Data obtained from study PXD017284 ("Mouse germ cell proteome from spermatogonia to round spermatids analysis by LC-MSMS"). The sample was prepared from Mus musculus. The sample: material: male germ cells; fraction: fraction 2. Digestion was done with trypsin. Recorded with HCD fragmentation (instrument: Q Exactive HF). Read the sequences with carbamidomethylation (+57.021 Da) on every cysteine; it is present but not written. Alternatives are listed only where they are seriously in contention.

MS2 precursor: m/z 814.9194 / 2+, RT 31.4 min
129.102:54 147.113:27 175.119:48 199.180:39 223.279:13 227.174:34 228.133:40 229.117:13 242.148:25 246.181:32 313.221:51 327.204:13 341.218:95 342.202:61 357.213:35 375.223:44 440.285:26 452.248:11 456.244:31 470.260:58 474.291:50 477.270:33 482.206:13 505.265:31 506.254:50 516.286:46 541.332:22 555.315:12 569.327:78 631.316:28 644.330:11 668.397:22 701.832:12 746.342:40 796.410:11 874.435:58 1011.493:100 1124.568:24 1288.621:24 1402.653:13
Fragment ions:
175.119  y1+ +R
516.286  y4+ +NVQ
631.316  y5+ +D
746.342  y6+ +D
874.435  y7+ +K
1011.493  y8+ +H
506.254  y8++
1124.568  y9+ +I
644.330  y10++ +Y
1402.653  y11+ +D
701.832  y11++
227.174  b2+ +LI
342.202  b3+ +D
505.265  b4+ +Y
199.180  a2+
477.270  a4+
228.133  int(VQ)
229.117  int(ID)
Proposed peptide: LIDYIHKDDNVQR (confidence 0.99)
Mods: none
Formula: C71H113N21O23
Mass error: -4.6 ppm
Bonds covered: 9 of 12
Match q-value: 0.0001
From protein: Piwi-like protein 1 (Piwil1, Q9JMB7)
Neutral mass: 1627.824 Da
Order not fixed by the main ion series: N10-Q12